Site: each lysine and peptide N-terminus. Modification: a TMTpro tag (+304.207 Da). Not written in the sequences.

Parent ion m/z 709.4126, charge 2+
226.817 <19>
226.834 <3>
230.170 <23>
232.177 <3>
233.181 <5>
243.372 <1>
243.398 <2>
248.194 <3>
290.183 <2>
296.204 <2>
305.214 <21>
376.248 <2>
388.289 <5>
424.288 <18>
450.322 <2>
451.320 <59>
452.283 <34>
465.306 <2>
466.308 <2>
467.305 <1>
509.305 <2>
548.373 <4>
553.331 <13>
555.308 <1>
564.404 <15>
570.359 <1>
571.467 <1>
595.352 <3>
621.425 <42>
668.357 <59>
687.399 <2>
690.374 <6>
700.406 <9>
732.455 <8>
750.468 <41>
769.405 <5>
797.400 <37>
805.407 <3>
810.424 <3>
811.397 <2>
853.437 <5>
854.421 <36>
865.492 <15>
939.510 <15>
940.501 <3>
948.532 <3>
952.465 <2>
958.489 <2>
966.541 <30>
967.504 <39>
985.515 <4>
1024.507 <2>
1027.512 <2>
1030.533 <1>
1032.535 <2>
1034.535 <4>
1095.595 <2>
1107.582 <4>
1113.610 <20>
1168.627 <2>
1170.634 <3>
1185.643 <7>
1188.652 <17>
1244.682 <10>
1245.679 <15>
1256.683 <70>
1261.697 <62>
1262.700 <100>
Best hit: FTDEGIK
Confidence: near certain
Alternative assignments: none
Modified residues: only the fixed ones | Chemical formula: C52[13C]14H106N10[15N]4O19 | Theoretical neutral mass: 1416.8110 Da | Precursor mass error: -0.2 ppm | Cleavages seen: 6 of 6 | From protein: Lon protease 2 (lon2, Q6MGP8) | Protein positions: 529-535 | Residues whose order the peaks leave open: none
What each peak is:
451.320  y1
564.404  y2
621.425  y3
750.468  y4
865.492  y5
966.541  y6
452.283  b1
553.331  b2
668.357  b3
797.400  b4
854.421  b5
967.504  b6
732.455  y4-H2O
948.532  y6-H2O
424.288  a1
769.405  a4
939.510  a6
700.406  precursor-H2O++
305.214  intact tag

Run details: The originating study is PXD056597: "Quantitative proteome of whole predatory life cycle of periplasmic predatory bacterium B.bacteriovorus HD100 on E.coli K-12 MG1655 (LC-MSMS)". The biological source of the sample is Bdellovibrio bacteriovorus HD100. Recorded for this sample: strain: HD100 and K-12 MG1655; material: cell pellet; genotype: wild type; medium: Ca/HEPES buffer. Protease used: trypsin. Instrument for these spectra: Orbitrap Fusion Lumos.